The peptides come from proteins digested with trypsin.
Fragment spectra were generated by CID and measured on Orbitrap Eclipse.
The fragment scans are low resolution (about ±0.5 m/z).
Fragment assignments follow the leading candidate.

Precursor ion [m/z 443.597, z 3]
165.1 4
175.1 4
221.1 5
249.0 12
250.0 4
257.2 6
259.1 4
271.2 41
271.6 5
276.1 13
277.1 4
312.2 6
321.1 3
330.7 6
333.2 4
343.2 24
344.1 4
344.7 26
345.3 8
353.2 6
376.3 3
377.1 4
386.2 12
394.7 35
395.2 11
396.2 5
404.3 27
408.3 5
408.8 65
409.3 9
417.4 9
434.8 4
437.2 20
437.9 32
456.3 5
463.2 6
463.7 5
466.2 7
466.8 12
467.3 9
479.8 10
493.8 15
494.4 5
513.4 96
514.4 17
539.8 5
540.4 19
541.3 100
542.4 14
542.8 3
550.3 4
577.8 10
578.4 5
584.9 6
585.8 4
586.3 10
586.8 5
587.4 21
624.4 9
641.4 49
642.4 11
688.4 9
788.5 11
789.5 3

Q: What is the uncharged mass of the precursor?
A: It comes to 1327.769 Da, via (m/z − 1.00728) × 3.

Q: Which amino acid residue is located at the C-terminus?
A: It is arginine (R).

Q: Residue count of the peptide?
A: Its length is 9 residues.

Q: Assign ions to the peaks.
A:
- b2, 541.3
- a2 or y5, 513.4
- b4^2+, 408.8
- y6, 641.4
- b2^2+, 271.2
- y7^2+, 394.7
- b1, 404.3
- b3^2+, 344.7
- y3, 343.2
- b5^2+, 437.2
- b6^2+, 493.8
- y6 M+1, 642.4
- y7, 788.5
- b8^2+, 577.8
- b3, 688.4
- y5^2+, 257.2
- y8^2+, 463.2
- y4, 456.3
- y1, 175.1
- y7 M+1, 789.5
- a1, 376.3

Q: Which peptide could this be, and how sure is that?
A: [TMTpro]-VHFQGLPAR 99%

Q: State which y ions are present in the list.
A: y1, y3, y4, y5, y6, y7 and y8.

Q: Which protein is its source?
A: Urocanate hydratase (hutU, A0A291Q9T0), residues 395 to 403.